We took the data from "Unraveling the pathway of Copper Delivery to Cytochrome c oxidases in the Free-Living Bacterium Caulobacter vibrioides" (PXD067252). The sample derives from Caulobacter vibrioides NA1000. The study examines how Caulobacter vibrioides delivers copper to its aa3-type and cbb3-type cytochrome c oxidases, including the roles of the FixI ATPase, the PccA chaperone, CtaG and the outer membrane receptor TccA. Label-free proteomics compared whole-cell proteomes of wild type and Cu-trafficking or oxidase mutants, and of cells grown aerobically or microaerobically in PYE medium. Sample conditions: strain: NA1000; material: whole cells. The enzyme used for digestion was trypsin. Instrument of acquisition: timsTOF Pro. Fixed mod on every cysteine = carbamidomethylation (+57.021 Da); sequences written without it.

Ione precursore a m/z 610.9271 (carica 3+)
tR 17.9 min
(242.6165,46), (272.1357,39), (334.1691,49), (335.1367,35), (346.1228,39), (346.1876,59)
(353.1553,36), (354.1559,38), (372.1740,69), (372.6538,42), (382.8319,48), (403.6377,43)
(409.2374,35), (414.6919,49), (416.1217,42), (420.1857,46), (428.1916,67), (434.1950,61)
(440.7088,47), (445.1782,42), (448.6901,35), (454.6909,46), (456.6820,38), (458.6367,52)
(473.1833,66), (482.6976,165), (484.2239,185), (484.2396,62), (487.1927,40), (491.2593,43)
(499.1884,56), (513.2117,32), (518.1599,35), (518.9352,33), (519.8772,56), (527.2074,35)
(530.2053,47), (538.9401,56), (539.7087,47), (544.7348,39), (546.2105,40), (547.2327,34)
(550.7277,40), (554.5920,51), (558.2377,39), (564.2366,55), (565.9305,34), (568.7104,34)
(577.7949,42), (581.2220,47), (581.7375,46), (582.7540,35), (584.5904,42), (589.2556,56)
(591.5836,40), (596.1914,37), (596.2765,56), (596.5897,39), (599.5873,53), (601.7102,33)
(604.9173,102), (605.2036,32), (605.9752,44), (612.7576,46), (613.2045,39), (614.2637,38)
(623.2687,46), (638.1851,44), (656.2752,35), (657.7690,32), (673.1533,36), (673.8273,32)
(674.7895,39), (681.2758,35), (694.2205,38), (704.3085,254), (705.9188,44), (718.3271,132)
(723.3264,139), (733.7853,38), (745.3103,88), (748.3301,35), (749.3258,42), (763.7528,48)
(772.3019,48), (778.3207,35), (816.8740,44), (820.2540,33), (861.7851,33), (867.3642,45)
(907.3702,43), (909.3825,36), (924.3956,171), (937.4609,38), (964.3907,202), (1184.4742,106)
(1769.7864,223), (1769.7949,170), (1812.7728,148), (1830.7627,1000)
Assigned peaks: 242.6165 [y(4)++], 272.1357 [y(2)-H2O], 335.1367 [b(5)-H2O++], 372.6538 [b(6)++], 434.1950 [y(7)++], 445.1782 [b(7)-H2O++], 482.6976 [b(8)++], 484.2239 [y(4)], 564.2366 [b(9)++], 604.9173 [precursor-H2O+++], 704.3085 [y(6)], 867.3642 [y(7)], 907.3702 [b(7)], 924.3956 [y(8)], 964.3907 [b(8)], 1184.4742 [b(10)], 1830.7627 [precursor]
Proposed sequence: HDRDYGYGYGYGHDR
Estimated confidence: 0.90
PTMs: none
Monoisotopic mass: 1829.7506 Da
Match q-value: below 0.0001
Protein: Uncharacterized protein (CCNA_03327, A0A0H3CCU2)
Measured neutral mass: 1829.759 Da
Residues whose order the peaks leave open: H1-G6, G12-R15